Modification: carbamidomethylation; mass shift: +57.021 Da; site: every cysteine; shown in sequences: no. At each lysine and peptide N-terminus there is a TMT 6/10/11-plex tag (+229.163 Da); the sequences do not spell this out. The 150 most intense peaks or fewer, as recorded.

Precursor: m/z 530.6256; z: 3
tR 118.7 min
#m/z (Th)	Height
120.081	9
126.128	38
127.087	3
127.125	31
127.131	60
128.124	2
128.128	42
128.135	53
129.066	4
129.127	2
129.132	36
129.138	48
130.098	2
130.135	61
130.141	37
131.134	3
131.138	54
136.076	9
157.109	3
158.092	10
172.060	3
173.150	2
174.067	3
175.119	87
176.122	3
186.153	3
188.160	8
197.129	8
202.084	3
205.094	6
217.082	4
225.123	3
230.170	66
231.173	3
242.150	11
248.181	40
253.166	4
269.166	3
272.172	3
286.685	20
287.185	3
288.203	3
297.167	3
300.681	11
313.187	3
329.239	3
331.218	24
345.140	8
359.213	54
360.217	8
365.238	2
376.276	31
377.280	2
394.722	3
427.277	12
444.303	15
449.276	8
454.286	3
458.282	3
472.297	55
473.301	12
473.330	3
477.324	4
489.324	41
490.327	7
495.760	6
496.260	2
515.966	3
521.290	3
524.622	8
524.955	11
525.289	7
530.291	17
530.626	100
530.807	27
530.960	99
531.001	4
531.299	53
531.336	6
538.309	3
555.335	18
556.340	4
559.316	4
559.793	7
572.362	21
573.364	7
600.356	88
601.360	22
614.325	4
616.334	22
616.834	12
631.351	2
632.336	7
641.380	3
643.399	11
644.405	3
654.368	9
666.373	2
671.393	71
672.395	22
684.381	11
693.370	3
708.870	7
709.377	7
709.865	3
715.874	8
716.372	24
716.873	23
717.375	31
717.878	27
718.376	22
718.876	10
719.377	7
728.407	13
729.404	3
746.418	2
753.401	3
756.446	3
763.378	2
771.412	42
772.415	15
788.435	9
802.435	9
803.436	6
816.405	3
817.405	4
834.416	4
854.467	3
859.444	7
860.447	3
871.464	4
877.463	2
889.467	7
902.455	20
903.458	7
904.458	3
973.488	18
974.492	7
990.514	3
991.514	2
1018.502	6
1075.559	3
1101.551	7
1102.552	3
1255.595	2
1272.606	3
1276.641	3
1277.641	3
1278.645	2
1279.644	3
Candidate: ELQAMSEQLRR
Conf.: very strong, 99%
Modifications: only the fixed ones; Chemical formula: C63[13C]4H117N20[15N]O21S; Monoisotopic mass: 1588.8558 Da; Mass error: -0.5 ppm; Explained intensity: 75%; Backbone bonds with an ion: 10 of 10; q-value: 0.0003; Protein: Ran-binding protein 9 (RANBP9, Q96S59); Taxon: Homo sapiens; Precursor neutral mass: 1588.855 Da; Order not fixed by the main ion series: none
Matched peaks: [(175.119, "y1"), (331.218, "y2"), (444.303, "y3"), (572.362, "y4"), (286.685, "y4(2+)"), (788.435, "y6"), (394.722, "y6(2+)"), (990.514, "y8"), (495.760, "y8(2+)"), (559.793, "y9(2+)"), (616.334, "y10(2+)"), (359.213, "b1"), (472.297, "b2"), (600.356, "b3"), (671.393, "b4"), (802.435, "b5"), (889.467, "b6"), (1018.502, "b7"), (157.109, "y1-H2O"), (158.092, "y1-NH3"), (427.277, "y3-NH3"), (555.335, "y4-NH3"), (684.381, "y5-NH3"), (771.412, "y6-NH3"), (902.455, "y7-NH3"), (973.488, "y8-NH3"), (1101.551, "y9-NH3"), (454.286, "b2-H2O"), (654.368, "b4-NH3"), (871.464, "b6-H2O"), (643.399, "a4"), (524.622, "precursor-H2O(3+)"), (524.955, "precursor-NH3(3+)"), (530.626, "precursor(3+)"), (217.082, "int. SE"), (242.150, "int. LQ"), (313.187, "int. LQA"), (345.140, "int. SEQ"), (230.170, "whole tag"), (126.128, "reporter ion"), (127.125, "reporter ion"), (127.131, "reporter ion"), (128.124, "reporter ion"), (128.128, "reporter ion"), (128.135, "reporter ion"), (129.127, "reporter ion"), (129.132, "reporter ion"), (129.138, "reporter ion"), (130.135, "reporter ion"), (130.141, "reporter ion"), (131.134, "reporter ion"), (131.138, "reporter ion"), (176.122, "y1 isotope"), (231.173, "whole tag isotope"), (287.185, "y4(2+) isotope"), (360.217, "b1 isotope"), (473.301, "b2 isotope"), (496.260, "y8(2+) isotope"), (525.289, "precursor-NH3(3+) isotope"), (530.960, "precursor(3+) isotope"), (531.299, "precursor(3+) 2nd isotope"), (556.340, "y4-NH3 isotope"), (573.364, "y4 isotope"), (601.360, "b3 isotope"), (616.834, "y10(2+) isotope"), (644.405, "a4 isotope"), (672.395, "b4 isotope"), (772.415, "y6-NH3 isotope"), (803.436, "b5 isotope"), (903.458, "y7-NH3 isotope"), (904.458, "y7-NH3 2nd isotope"), (974.492, "y8-NH3 isotope"), (991.514, "y8 isotope"), (1102.552, "y9-NH3 isotope")]

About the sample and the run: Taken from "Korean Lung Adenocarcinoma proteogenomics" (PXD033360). This sample is of Homo sapiens origin. Experimental condition: material: lung tissue; clinical group: never-smoker lung adenocarcinoma without EGFR or ALK alteration; extract: tryptic peptides, high-pH reversed-phase fraction, global proteome; fraction: 14. The digesting enzyme was trypsin. Instrument = Q Exactive; fragmentation = HCD.